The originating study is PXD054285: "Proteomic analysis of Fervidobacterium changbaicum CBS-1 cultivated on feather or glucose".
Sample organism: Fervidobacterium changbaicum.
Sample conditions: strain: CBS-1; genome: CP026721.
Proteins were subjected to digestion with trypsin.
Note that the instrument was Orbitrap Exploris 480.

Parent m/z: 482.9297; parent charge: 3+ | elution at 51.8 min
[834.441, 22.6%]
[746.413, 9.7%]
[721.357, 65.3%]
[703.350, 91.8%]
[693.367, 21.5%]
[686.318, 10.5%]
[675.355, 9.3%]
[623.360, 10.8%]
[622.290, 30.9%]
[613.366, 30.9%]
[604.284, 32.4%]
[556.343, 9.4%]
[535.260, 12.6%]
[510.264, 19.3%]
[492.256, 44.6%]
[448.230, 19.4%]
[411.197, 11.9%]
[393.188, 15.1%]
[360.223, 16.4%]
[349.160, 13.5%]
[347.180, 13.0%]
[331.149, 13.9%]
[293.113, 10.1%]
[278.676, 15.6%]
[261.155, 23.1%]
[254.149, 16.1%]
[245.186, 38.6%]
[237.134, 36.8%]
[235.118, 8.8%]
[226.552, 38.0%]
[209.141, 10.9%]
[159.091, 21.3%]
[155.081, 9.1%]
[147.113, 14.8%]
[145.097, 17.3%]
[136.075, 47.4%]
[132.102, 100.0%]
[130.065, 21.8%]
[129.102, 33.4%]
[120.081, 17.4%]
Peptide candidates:
1. YKENWLGPVVNK - 99%
Modified residues: none | Molecular formula: C68H103N17O18 | Mass error: +0.4 ppm | Matched intensity: 21% | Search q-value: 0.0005 | From protein: L-glutamate gamma-semialdehyde dehydrogenase (pruA, A0ABX5QSU3) | Species: Fervidobacterium changbaicum | Neutral mass: 1445.767 Da | Order not shown by the fragments: Y1-L6, P8-V9
Assignments: y1-H2O at 129.102 | Imm-Y at 136.075 | y1 at 147.113 | Imm-W at 159.091 | y2 at 261.155 | y5++ at 278.676 | y3 at 360.223 | y5 at 556.343 | y6 at 613.366